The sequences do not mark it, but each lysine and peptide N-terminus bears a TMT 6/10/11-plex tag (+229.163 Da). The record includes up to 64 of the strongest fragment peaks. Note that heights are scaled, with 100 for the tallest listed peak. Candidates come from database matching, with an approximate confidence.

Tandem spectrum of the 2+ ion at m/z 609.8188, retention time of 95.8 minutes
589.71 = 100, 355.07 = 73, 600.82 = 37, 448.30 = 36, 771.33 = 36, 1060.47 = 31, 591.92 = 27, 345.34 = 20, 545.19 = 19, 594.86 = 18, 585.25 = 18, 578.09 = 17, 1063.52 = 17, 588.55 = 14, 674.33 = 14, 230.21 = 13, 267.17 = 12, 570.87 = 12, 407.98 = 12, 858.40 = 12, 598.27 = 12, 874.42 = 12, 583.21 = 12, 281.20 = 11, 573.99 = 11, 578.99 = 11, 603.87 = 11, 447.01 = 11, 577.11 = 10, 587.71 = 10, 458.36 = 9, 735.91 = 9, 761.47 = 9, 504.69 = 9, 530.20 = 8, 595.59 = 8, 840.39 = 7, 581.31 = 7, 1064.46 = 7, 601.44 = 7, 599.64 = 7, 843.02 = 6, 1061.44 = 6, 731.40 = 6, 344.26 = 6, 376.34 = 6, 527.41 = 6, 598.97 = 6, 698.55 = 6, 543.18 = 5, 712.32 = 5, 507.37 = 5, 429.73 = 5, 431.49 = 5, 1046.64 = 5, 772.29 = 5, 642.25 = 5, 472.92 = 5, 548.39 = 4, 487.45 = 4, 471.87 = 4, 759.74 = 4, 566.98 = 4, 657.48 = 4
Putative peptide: DLSPESWR
Probability: 0.98
Molecular formula: C51[13C]4H84N13[15N]O17; Calculated mass: 1217.6243 Da; Bonds covered: 6 of 7; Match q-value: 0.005; Measured neutral mass: 1217.623 Da; Residues whose order the peaks leave open: W7-R8
Annotation: y2-17 344.26 | b1 345.34 | y3 448.30 | b2 458.36 | b3-18 527.41 | b3 545.19 | y4 577.11 | p-18^2 600.82 | b4 642.25 | y5 674.33 | y6 761.47 | b5 771.33 | b5 13C 772.29 | b6-18 840.39 | b6 858.40 | y7 874.42

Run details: Digestion of the proteins employed trypsin. MS2 spectra: CID, acquired on Orbitrap Fusion Lumos. Expect fragment mass errors of up to 0.5 m/z.